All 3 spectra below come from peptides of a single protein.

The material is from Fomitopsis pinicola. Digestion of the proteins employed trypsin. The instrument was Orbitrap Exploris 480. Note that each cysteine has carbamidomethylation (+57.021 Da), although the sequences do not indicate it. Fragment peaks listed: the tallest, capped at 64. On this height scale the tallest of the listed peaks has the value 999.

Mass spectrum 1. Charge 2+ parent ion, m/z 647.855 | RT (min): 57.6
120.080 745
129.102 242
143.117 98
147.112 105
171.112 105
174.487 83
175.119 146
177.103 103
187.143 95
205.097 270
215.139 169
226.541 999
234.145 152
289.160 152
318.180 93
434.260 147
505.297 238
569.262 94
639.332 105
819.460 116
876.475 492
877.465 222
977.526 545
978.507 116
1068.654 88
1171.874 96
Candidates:
1. FGLTGSNIASISK (very high)
Peak identities: 120.080 -> Imm-F | 129.102 -> y1-H2O+ | 143.117 -> internal-GL-CO | 147.112 -> y1+ | 171.112 -> internal-GL | 177.103 -> a2+ | 187.143 -> internal-LT-CO | 205.097 -> b2+ | 215.139 -> internal-LT | 234.145 -> y2+ | 318.180 -> b3+ | 434.260 -> y4+ | 505.297 -> y5+ | 639.332 -> p-NH3++ | 819.460 -> y8+ | 876.475 -> y9+ | 977.526 -> y10+

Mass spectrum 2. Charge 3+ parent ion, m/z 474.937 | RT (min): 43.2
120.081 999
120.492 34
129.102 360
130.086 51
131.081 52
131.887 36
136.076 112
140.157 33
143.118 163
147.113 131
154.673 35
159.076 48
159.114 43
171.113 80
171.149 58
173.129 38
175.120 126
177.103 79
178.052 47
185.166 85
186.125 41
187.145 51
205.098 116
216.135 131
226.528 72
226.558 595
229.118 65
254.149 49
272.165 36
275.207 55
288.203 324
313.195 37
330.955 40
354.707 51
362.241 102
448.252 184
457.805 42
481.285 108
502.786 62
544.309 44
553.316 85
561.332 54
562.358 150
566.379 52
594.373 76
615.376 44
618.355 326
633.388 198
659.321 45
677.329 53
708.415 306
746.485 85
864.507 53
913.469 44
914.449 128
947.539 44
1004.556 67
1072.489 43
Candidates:
1. FGLTGSNIASISKK (very high)
Peak identities: 120.081 -> Imm-F | 129.102 -> y1-H2O+ | 130.086 -> y1-NH3+ | 147.113 -> y1+ | 177.103 -> a2+ | 205.098 -> b2+ | 275.207 -> y2+ | 362.241 -> y3+ | 502.786 -> y10++ | 544.309 -> y11-H2O++ | 553.316 -> y11++ | 562.358 -> y5+ | 615.376 -> y6-H2O+ | 633.388 -> y6+ | 659.321 -> b7-H2O+ | 677.329 -> b7+ | 746.485 -> y7+ | 947.539 -> y9+ | 1004.556 -> y10+
Another precursor seems to contribute: GVRPAINVGLSVSR, 3+, precursor 475.62. Ions: 175.120 -> y1+ | 448.252 -> y4+ | 594.373 -> b6+ | 618.355 -> y6+ | 708.415 -> b7+ | 864.507 -> b9+

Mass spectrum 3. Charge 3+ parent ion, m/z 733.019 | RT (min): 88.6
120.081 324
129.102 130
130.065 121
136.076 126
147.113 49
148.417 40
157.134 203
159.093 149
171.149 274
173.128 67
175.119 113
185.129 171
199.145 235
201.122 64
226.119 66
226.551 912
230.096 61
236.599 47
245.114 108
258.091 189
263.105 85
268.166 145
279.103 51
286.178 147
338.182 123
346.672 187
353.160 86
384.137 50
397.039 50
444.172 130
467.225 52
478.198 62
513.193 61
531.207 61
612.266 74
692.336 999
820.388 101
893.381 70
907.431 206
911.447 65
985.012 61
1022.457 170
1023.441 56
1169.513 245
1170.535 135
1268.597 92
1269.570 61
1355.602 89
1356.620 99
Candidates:
1. VVSLPCWSVFDSQPQEYR (very high)
Peak identities: 120.081 -> Imm-F | 136.076 -> Imm-Y | 159.093 -> Imm-W | 171.149 -> a2+ | 173.128 -> internal-SL-CO | 175.119 -> y1+ | 199.145 -> b2+ | 201.122 -> internal-SL | 226.119 -> internal-QP | 230.096 -> internal-PC-CO | 258.091 -> internal-PC | 263.105 -> internal-FD | 268.166 -> b3-H2O+ | 286.178 -> b3+ | 338.182 -> y2+ | 346.672 -> y5++ | 444.172 -> internal-PCW | 467.225 -> y3+ | 692.336 -> y5+ | 820.388 -> y6+ | 907.431 -> y7+ | 911.447 -> b8-H2O+ | 1022.457 -> y8+ | 1169.513 -> y9+ | 1268.597 -> y10+ | 1355.602 -> y11+

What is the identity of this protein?
Transketolase (FOMPIDRAFT_1056926, S8EL82, Fomitopsis schrenkii).

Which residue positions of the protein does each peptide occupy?
VVSLPCWSVFDSQPQEYR (587-604), FGLTGSNIASISK (651-663), FGLTGSNIASISKK (651-664).

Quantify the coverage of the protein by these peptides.
5% (32 of 684 residues).